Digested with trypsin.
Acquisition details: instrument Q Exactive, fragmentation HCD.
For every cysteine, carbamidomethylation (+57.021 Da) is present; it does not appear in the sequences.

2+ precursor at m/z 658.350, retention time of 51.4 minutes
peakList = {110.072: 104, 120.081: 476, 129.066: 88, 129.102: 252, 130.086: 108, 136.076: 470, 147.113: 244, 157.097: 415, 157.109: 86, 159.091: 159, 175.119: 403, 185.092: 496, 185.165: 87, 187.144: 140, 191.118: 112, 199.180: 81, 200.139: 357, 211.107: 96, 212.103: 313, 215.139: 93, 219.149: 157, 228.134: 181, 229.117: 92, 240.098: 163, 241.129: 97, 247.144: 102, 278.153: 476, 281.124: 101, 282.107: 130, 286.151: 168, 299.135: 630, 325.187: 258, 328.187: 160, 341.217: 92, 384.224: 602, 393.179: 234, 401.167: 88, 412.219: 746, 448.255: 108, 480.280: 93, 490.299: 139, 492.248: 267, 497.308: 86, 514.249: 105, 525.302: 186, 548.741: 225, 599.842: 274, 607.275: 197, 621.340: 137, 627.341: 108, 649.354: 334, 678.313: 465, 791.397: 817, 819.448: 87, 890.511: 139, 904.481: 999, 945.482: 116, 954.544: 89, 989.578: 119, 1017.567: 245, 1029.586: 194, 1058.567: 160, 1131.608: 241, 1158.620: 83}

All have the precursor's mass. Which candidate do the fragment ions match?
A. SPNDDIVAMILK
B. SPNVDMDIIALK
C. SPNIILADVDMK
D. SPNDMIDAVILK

SPNIILADVDMK (C). Series b and y, matched ions: 5 for A, 5 for B, 14 for C and 5 for D.

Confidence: high
Fragment annotation: 129.10 y1-H2O+, 130.09 y1-NH3+, 147.11 y1+, 157.10 a2+, 185.09 b2+, 200.14 NI-CO internal, 212.10 PN internal, 228.13 NI internal, 278.15 y2+, 281.12 b3-H2O+, 282.11 b3-NH3+, 299.14 b3+, 325.19 PNI internal, 341.22 NII internal, 384.22 a4+, 393.18 y3+, 401.17 ADVD internal, 412.22 b4+, 492.25 y4+, 497.31 a5+, 525.30 b5+, 607.28 y5+, 678.31 y6+, 791.40 y7+, 904.48 y8+, 1017.57 y9+, 1131.61 y10+